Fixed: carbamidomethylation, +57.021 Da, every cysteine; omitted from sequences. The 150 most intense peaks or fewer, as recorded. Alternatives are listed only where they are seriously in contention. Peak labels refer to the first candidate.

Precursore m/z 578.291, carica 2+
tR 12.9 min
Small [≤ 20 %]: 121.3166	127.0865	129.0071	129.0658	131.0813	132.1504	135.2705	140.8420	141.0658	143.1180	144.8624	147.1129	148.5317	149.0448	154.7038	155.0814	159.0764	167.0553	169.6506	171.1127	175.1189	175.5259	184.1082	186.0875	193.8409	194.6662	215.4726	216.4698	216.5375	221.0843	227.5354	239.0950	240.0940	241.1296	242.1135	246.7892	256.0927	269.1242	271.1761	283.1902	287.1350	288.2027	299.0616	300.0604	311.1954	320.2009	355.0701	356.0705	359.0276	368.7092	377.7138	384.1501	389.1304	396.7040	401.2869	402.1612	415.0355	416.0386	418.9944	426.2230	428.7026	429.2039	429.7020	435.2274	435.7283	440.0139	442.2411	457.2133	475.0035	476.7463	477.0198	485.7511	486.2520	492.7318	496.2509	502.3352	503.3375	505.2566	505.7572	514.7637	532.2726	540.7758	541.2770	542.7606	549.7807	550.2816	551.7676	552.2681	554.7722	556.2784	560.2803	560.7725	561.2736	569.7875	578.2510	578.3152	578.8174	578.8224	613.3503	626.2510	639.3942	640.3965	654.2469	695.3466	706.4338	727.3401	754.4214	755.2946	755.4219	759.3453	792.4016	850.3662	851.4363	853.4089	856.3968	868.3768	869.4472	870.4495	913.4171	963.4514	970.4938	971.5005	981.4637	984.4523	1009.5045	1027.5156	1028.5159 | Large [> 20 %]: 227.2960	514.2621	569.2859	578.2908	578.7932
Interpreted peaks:
  175.1189 y1 +R
  288.2027 y2 +I
  401.2869 y3 +L
  502.3352 y4 +T
  639.3942 y5 +H
  320.2009 y5^2
  754.4214 y6 +D
  377.7138 y6^2
  869.4472 y7 +D
  435.2274 y7^2
  970.4938 y8 +T
  485.7511 y8^2
  1027.5156 y9 +G
  514.2621 y9^2
  549.7807 y10^2 +A
  129.0658 b2 +GA
  186.0875 b3 +G
  287.1350 b4 +T
  402.1612 b5 +D
  654.2469 b7 +DH
  755.2946 b8 +T
  868.3768 b9 +L
  981.4637 b10 +I
  271.1761 y2-NH3
  311.1954 y5-H2O^2
  368.7092 y6-H2O^2
  851.4363 y7-H2O
  426.2230 y7-H2O^2
  476.7463 y8-H2O^2
  1009.5045 y9-H2O
  505.2566 y9-H2O^2
  540.7758 y10-H2O^2
  269.1242 b4-H2O
  384.1501 b5-H2O
  850.3662 b9-H2O
  963.4514 b10-H2O
  626.2510 a7
  569.2859 p-H2O^2
  578.2908 p^2
  131.0813 int GT-CO
  141.0658 int GT-H2O
  159.0764 int GT
  389.1304 int GTDD
  435.7283 y7^2 M+1
  486.2520 y8^2 M+1
  503.3375 y4 M+1
  505.7572 y9-H2O^2 M+1
  514.7637 y9^2 M+1
  541.2770 y10-H2O^2 M+1
  550.2816 y10^2 M+1
  569.7875 p-H2O^2 M+1
  578.7932 p^2 M+1
  640.3965 y5 M+1
  755.4219 y6 M+1
  870.4495 y7 M+1
  971.5005 y8 M+1
  1028.5159 y9 M+1
Possible sequences:
* GAGTDDHTLIR: 99%
Monoisotopic mass: 1154.5680 Da | Explained intensity: 68% | Bond coverage: 10 of 10 | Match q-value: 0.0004 | Protein: Annexin A5 (ANXA5, P08758) | Protein positions: 261-271 | Protein's organism: Homo sapiens | Observed mass: 1154.567 Da

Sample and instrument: The sample was taken from Homo sapiens. Peptides were generated by digestion with trypsin. MS instrument: Orbitrap Exploris 480 | fragmentation: HCD.